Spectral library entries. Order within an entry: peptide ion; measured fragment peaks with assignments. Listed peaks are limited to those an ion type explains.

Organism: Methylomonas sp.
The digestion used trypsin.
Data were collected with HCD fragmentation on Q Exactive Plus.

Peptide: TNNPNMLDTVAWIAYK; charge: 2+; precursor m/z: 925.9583
129.102(226)[y1-18] 130.087(130)[y1-17] 136.076(208)[imm(Y)] 147.113(304)[y1] 159.092(302)[imm(W)] 173.129(58)[internal TV-28] 184.109(102)[internal NP-28] 198.088(62)[b2-18] 199.071(182)[b2-17] 201.123(58)[internal TV]
212.103(607)[internal NP] 216.098(1000)[b2] 229.094(61)[internal NN] 258.124(76)[internal AW] 292.165(56)[y2-18] 310.176(352)[y2] 313.114(168)[b3-17] 326.148(58)[internal NNP] 330.139(194)[b3] 343.142(302)[internal PNM]
371.208(143)[internal AWI] 381.214(535)[y3] 387.188(118)[internal DTVA] 442.243(62)[internal AWIA] 456.228(78)[internal PNML] 494.298(307)[y4] 524.210(123)[b5-17] 655.245(67)[b6-17] 680.376(275)[y5] 751.416(309)[y6]
850.486(110)[y7] 951.532(158)[y8] 1066.559(336)[y9] 1179.640(237)[y10] 1310.680(139)[y11] 1424.720(57)[y12] 1521.775(140)[y13]
How sure: very high